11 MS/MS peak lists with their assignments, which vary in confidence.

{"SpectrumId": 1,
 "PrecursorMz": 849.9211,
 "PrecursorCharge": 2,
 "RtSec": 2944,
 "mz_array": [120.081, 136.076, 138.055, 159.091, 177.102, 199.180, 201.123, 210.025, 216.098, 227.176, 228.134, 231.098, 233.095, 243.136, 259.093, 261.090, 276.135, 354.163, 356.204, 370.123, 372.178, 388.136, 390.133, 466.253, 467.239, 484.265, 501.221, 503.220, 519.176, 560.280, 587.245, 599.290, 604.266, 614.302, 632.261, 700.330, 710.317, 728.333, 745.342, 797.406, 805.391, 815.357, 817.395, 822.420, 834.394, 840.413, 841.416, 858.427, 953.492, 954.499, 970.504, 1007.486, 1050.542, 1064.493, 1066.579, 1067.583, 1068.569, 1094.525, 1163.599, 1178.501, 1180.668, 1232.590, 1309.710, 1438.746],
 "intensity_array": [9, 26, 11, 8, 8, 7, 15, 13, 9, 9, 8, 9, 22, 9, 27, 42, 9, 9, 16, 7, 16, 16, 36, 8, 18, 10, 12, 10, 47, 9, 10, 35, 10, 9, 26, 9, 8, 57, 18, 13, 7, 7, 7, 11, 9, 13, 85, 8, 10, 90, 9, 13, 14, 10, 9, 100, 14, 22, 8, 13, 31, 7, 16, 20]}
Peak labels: y3 +NSK[Label:13C(6)15N(2)] 356.204, y4 +Q 484.265, y5 +D 599.290, y6 +E 728.333, y7 +L 841.416, y8 +L 954.499, y9 +L 1067.583, y10 +I 1180.668, y11 +E 1309.710, y12 +E 1438.746, b2 +ME 261.090, b3 +E 390.133, b4 +E 519.176, b5 +I 632.261, b6 +L 745.342, b7 +L 858.427, y4-H2O 466.253, y4-NH3 467.239, y6-H2O 710.317, b7-H2O 840.413, a2 233.095, a5 604.266, internal IL-CO 199.180, internal IL 227.176, internal EE-CO 231.098, internal EI 243.136, internal EE 259.093, internal EEE-H2O 370.123, internal EEI 372.178, internal EEE 388.136, internal EEEI 501.221
Match: MEEEILLLEDQNSK[Label:13C(6)15N(2)]
Confidence in the match: 0.99
Mods: a heavy SILAC label on K14
Intensity explained: 70%

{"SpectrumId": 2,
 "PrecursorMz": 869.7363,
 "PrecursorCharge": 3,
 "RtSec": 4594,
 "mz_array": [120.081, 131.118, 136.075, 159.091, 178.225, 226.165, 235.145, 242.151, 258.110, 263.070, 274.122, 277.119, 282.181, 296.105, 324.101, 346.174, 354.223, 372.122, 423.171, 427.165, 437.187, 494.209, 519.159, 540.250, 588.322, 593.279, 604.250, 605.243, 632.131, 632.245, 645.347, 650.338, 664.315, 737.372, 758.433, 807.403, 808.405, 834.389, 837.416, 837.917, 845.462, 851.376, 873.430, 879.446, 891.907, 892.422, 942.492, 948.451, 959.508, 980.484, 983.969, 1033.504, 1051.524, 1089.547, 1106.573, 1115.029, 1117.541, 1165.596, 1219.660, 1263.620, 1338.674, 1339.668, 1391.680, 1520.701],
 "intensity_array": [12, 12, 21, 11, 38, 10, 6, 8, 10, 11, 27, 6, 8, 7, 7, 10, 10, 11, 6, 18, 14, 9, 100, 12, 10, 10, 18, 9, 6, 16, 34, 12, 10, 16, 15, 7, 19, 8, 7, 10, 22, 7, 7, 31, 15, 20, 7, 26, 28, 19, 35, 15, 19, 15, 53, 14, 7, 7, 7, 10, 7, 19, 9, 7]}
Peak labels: nothing assigned
Match: no confident match

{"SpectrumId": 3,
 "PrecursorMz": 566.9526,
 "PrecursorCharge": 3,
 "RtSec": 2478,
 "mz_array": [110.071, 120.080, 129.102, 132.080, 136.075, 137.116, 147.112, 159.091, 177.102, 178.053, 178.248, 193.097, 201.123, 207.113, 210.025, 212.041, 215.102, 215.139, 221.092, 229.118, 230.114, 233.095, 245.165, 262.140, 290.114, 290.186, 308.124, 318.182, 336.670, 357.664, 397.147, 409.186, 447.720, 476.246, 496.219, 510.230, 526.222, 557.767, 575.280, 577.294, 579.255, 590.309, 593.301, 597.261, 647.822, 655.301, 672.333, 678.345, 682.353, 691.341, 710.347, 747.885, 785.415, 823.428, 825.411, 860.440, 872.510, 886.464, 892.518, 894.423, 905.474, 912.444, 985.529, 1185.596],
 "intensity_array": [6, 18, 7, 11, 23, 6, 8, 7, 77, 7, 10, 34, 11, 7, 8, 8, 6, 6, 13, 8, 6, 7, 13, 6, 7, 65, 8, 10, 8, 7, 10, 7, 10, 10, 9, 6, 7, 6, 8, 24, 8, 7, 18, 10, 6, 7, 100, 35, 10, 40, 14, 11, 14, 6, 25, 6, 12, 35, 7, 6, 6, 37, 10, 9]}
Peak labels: nothing assigned
Match: not identified

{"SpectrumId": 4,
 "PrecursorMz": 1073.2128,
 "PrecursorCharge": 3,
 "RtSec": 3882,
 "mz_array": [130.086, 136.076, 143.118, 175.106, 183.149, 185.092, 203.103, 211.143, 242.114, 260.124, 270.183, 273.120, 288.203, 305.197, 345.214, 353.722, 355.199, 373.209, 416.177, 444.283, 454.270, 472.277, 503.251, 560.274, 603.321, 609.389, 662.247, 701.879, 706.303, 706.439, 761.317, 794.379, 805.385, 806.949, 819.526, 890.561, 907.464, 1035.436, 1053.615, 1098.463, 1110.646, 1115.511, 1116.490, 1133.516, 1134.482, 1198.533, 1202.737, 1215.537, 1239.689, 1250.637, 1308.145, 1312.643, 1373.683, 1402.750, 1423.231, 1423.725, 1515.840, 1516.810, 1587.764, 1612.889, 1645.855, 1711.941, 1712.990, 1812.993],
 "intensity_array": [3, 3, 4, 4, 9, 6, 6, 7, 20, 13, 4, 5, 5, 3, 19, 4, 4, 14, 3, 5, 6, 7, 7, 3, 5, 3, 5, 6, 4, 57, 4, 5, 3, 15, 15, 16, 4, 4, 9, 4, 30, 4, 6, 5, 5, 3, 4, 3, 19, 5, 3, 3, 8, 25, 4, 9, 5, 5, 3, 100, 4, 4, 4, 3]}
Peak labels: y2 +LR 288.203, y5 +HAI 609.389, y5++ 305.197, y6 +P 706.439, y6++ 353.722, y7 +L 819.526, y8 +A 890.561, y9 +Y 1053.615, y10 +G 1110.646, y11 +E 1239.689, y12 +Y 1402.750, y12++ 701.879, y13 +I 1515.840, y14 +P 1612.889, y14++ 806.949, y15 +V 1711.941, y23++ 1250.637, y26++ +VMD 1423.231, b2 +TT 203.103, b3 +G 260.124, b4 +I 373.209, b5 +V 472.277, b6 +M 603.321, b8 +DS 805.385, b26++ 1373.683, y6-NH3++ 345.214, b2-H2O 185.092, b3-H2O 242.114, b4-H2O 355.199, b5-H2O 454.270, b16-H2O 1587.764, b16-H2O++ 794.379, a2 175.106, a5 444.283, internal PI-CO 183.149, internal PI 211.143, internal GIV 270.183, internal PIYE 503.251, internal PIYEG 560.274, imm(Y) 136.076, y26++ 13C 1423.725
Match: TTGIVMDSGDGVTHIVPIYEGYALPHAILR plus a sodium ion in place of a proton (+21.982 Da), site not determined
Confidence in the match: 0.90

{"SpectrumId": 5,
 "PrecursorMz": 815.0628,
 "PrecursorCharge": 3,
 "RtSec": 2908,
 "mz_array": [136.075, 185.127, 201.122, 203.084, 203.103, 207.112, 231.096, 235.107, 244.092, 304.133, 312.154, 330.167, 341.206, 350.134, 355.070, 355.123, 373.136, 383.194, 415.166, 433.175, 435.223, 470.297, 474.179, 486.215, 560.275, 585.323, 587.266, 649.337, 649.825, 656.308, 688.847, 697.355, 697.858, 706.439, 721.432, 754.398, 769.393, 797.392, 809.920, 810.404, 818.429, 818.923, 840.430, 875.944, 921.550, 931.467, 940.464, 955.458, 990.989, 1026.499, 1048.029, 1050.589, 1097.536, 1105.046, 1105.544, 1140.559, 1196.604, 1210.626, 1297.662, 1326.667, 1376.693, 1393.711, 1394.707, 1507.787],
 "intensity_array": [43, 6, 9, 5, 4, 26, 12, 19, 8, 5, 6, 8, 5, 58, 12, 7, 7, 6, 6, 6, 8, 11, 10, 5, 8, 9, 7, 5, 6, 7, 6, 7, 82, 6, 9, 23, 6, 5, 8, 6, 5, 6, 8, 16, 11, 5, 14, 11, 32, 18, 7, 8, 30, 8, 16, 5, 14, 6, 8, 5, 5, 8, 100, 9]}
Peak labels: y1 +R[Label:13C(6)15N(4)] 185.127, y4 +TIA 470.297, y5 +D 585.323, y6 +K[Label:13C(6)15N(2)] 721.432, y8 +SL 921.550, y9 +E 1050.589, y10 +C[Carbamidomethyl] 1210.626, y11 +S 1297.662, y11++ 649.337, y12 +P 1394.707, y12++ 697.858, y13 +L 1507.787, y13++ 754.398, y14++ +Q 818.429, y15++ +D 875.944, y16++ +E 940.464, y17++ +T 990.989, y19++ +DL 1105.046, y20++ +A 1140.559, b2 +YA 235.107, b3 +D 350.134, y12-H2O 1376.693, y12-H2O++ 688.847, y14-NH3++ 809.920, y16-H2O++ 931.467, a2 207.112, internal SL 201.122, internal TE-CO 203.103, internal TE 231.096, internal DQ 244.092, internal DLT-H2O 312.154, internal DLT 330.167, internal EDQ-H2O 355.123, internal EDQ 373.136, imm(Y) 136.075, y19++ 13C 1105.544
Match: YADLTEDQLPSC[Carbamidomethyl]ESLK[Label:13C(6)15N(2)]DTIAR[Label:13C(6)15N(4)]
Confidence in the match: 0.99
Mods: carbamidomethylation on C12, a heavy SILAC label on K16 and a heavy SILAC label on R21
Intensity explained: 73%

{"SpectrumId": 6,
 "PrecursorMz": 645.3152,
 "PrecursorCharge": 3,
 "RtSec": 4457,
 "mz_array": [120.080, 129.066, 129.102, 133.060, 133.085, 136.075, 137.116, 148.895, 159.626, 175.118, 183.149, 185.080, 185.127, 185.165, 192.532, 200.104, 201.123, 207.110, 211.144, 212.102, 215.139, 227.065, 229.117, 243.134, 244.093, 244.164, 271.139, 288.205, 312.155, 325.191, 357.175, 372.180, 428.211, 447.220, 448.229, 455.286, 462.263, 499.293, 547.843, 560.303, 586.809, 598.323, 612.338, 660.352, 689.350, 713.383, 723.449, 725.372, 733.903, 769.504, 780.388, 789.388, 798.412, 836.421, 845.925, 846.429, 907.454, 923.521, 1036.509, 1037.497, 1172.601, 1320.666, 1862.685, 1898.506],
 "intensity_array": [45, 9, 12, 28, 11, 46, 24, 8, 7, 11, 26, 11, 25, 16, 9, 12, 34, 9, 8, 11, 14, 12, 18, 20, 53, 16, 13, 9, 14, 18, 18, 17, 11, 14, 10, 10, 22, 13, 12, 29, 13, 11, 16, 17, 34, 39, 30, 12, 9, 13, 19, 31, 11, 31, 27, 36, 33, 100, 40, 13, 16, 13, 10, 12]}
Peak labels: y1 +R[Label:13C(6)15N(4)] 185.127, y3 +FD 447.220, y4 +L 560.303, y5 +E 689.350, y6 +F 836.421, y7 +A 907.454, y8 +E 1036.509, y9 +K[Label:13C(6)15N(2)] 1172.601, y9++ 586.809, y10++ +F 660.352, y12++ +EE 789.388, y13++ +L 845.925, b2 +DQ 244.093, b3 +L 357.175, y12-H2O++ 780.388, b2-NH3 227.065, imm(F) 120.080, y13++ 13C 846.429
Match: DQLEEFK[Label:13C(6)15N(2)]EAFELFDR[Label:13C(6)15N(4)]
Confidence in the match: 0.99
Mods: a heavy SILAC label on K7 and a heavy SILAC label on R15
Intensity explained: 38%

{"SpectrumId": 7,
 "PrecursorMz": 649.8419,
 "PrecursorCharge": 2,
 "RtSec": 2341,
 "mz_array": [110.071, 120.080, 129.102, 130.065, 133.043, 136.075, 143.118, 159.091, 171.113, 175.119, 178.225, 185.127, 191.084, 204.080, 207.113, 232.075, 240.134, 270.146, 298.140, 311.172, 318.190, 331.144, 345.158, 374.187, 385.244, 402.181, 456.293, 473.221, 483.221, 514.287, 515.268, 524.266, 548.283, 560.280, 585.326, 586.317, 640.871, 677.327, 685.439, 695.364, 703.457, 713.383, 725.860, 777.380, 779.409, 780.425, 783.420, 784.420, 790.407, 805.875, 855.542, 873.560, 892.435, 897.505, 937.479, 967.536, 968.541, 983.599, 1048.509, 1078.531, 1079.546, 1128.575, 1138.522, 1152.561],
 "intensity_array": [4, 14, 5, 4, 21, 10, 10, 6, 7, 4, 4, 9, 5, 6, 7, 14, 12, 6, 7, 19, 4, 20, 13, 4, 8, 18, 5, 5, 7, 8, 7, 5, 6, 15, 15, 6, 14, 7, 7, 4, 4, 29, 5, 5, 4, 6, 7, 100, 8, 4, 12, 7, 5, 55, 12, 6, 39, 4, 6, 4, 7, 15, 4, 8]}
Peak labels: y1 +R[Label:13C(6)15N(4)] 185.127, y3 +SL 385.244, y4 +E 514.287, y5 +A 585.326, y6 +Q 713.383, y7 +A 784.420, y8 +I 897.505, y9 +A 968.541, y10 +C[Carbamidomethyl] 1128.575, b2 +GL 171.113, b3 +C[Carbamidomethyl] 331.144, b4 +A 402.181, b5 +I 515.268, a2 143.118, a4 374.187, internal C[Carbamidomethyl]A-CO 204.080, internal C[Carbamidomethyl]A 232.075, internal LC[Carbamidomethyl]A 345.158, imm(C(cam)) 133.043
Match: GLC[Carbamidomethyl]AIAQAESLR[Label:13C(6)15N(4)]
Confidence in the match: 0.99
Mods: carbamidomethylation on C3 and a heavy SILAC label on R12
Intensity explained: 56%

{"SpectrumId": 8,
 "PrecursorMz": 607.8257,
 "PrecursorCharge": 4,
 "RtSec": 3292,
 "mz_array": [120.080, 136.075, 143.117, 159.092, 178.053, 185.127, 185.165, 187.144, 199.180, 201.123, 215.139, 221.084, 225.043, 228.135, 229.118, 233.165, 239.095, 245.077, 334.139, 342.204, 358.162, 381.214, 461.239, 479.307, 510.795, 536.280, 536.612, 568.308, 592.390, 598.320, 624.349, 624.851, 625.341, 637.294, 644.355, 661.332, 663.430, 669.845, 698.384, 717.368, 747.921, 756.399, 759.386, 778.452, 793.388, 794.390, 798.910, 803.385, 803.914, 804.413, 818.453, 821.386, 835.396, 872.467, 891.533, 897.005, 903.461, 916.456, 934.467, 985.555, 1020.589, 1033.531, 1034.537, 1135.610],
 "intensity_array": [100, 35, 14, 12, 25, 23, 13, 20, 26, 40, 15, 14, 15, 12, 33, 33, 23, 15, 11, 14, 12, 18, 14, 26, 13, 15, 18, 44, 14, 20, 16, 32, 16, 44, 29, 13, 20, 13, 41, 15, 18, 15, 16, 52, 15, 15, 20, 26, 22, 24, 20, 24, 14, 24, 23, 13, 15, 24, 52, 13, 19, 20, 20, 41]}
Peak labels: y1 +R[Label:13C(6)15N(4)] 185.127, y4 +GTK[Label:13C(6)15N(2)] 479.307, y5 +I 592.390, y6 +A 663.430, y7 +D 778.452, y8 +I 891.533, y9 +E 1020.589, y9++ 510.795, y10 +D 1135.610, y10++ 568.308, y11++ +I 624.851, y12++ +F 698.384, y13++ +V 747.921, b6 637.294, b8 +PS 821.386, b9 +I 934.467, b10 +V 1033.531, y7-NH3++ 381.214, b9-H2O 916.456, a2 143.117, a8 793.388, internal SI 201.123, internal ID 229.118, internal DE 245.077, internal IDE 358.162, imm(F) 120.080, a8 13C 794.390, b10 13C 1034.537
Match: VAEEHAPSIVFIDEIDAIGTK[Label:13C(6)15N(2)]R[Label:13C(6)15N(4)]
Confidence in the match: 0.98
Mods: a heavy SILAC label on K21 and a heavy SILAC label on R22
Intensity explained: 55%

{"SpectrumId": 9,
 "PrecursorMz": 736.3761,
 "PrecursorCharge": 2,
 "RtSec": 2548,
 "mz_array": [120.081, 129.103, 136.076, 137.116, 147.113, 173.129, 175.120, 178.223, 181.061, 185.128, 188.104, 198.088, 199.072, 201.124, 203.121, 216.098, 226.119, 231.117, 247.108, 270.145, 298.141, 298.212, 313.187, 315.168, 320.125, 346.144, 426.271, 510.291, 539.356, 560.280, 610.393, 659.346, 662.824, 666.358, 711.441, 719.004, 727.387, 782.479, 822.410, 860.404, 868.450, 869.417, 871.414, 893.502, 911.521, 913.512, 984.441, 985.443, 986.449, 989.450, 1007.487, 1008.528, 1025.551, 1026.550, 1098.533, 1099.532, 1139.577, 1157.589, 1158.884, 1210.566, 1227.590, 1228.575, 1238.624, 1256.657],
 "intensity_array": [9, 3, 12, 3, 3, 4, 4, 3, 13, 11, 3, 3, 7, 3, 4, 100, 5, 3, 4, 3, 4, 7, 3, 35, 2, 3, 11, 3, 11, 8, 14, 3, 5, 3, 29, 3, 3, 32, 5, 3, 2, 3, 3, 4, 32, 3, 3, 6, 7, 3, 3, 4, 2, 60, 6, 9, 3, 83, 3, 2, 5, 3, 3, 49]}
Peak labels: y1 +R[Label:13C(6)15N(4)] 185.128, y2 +L 298.212, y3 +Q 426.271, y4 +L 539.356, y5 +A 610.393, y6 +T 711.441, y7 +A 782.479, y8 +E 911.521, y9 +D 1026.550, y10 +M 1157.589, y11 +V 1256.657, b2 +SQ 216.098, b3 +V 315.168, y8-H2O 893.502, y9-H2O 1008.528, y10-H2O 1139.577, b2-H2O 198.088, b2-NH3 199.072, b3-NH3 298.141, a2 188.104, internal VM-CO 203.121, internal VM 231.117, internal ALQ 313.187, internal VMD 346.144
Match: SQVMDEATALQLR[Label:13C(6)15N(4)]
Confidence in the match: 0.99
Mods: a heavy SILAC label on R13
Intensity explained: 75%

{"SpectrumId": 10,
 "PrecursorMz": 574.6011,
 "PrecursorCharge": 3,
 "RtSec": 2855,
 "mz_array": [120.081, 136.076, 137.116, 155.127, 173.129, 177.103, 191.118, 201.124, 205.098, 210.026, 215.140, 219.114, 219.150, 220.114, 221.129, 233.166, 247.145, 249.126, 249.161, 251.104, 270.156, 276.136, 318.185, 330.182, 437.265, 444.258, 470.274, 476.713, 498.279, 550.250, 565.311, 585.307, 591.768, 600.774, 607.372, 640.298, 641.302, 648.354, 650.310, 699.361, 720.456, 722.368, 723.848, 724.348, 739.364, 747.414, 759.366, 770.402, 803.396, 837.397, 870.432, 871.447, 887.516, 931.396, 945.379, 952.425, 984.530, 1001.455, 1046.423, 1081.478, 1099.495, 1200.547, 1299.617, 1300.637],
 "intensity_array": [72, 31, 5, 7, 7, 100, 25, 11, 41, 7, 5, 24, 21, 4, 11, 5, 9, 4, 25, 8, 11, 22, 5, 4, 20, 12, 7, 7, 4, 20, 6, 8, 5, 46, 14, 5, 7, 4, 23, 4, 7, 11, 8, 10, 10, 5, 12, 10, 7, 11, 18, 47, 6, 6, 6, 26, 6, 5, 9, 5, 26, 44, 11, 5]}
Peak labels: y1 +K[Label:13C(6)15N(2)] 155.127, y2 +D 270.156, y4 +TV 470.274, y5 +D 585.307, y6 +H 722.368, y7 +D 837.397, y8 +D 952.425, y8++ 476.713, y9 +F 1099.495, y9++ 550.250, y10 +T 1200.547, y10++ 600.774, y11 +V 1299.617, y11++ 650.310, y12++ +F 723.848, y13++ +A 759.366, b2 +GF 205.098, b3 +A 276.136, b7 770.402, y9-H2O 1081.478, y10-H2O++ 591.768, y11-H2O++ 641.302, a2 177.103, internal FV-CO 219.150, internal FV 247.145, internal TF 249.126, internal AFV 318.185, imm(F) 120.081, y12++ 13C 724.348
Match: GFAFVTFDDHDTVDK[Label:13C(6)15N(2)]
Confidence in the match: 0.99
Mods: a heavy SILAC label on K15
Intensity explained: 61%

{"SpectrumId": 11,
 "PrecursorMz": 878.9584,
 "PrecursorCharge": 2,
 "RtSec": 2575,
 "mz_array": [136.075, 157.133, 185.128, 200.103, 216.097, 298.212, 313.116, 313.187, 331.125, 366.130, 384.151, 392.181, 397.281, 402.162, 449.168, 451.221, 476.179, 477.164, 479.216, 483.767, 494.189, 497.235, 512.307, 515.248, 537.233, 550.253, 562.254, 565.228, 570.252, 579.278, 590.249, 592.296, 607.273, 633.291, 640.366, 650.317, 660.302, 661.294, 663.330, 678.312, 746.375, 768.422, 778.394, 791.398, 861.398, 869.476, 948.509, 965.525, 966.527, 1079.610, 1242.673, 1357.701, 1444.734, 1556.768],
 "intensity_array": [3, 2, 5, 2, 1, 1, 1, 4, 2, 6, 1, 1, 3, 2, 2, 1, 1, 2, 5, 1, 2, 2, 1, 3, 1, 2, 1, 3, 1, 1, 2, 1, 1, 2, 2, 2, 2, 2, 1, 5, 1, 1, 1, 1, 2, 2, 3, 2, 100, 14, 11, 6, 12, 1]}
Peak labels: y2 +LR[Label:13C(6)15N(4)] 298.212, y3 +V 397.281, y4 +D 512.307, y5 +Q 640.366, y6 +Q 768.422, y7 +T 869.476, y8 +P 966.527, y8++ 483.767, y9 +I 1079.610, y10 +Y 1242.673, y11 +D 1357.701, y12 +S 1444.734, b2 +IA 185.128, b3 +Q 313.187, b5 +SD 515.248, b6 +Y 678.312, b7 +I 791.398, y8-H2O 948.509, b5-H2O 497.235, b6-H2O 660.302, a2 157.133, a6 650.317, internal AQ 200.103, internal QS 216.097, internal QSD-H2O 313.116, internal QSD 331.125, internal SDY 366.130, internal DYI 392.181, internal AQSD 402.162, internal SDYI 479.216, internal QSDY 494.189, internal PTQQD 570.252, imm(Y) 136.075
Match: IAQSDYIPTQQDVLR[Label:13C(6)15N(4)]
Confidence in the match: 0.99
Mods: a heavy SILAC label on R15
Intensity explained: 87%

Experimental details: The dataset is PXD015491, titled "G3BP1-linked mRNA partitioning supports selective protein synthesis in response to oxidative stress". The biological material was derived from Homo sapiens. The study asks how the stress granule nucleator G3BP1 partitions mRNAs and proteins under arsenite-induced oxidative stress in prostate cancer PC-3 cells. For proteomics, APEX proximity labelling compared heavy SILAC cells expressing APEX-G3BP1 with light SILAC cells expressing empty APEX vector, with or without arsenite. Biotinylated proteins were pulled down with streptavidin and the light and heavy samples were mixed per run. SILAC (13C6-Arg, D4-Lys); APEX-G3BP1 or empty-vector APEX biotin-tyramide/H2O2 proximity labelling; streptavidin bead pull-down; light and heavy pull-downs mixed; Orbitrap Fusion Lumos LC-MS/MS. Conditions of this sample: strain: PC-3; material: cells; extract: streptavidin pull-down of APEX-biotinylated proteins; silac mix: light empty-vector APEX control and heavy APEX-G3BP1. Digestion of the proteins employed trypsin. Recorded with HCD fragmentation (instrument: Orbitrap Fusion Lumos).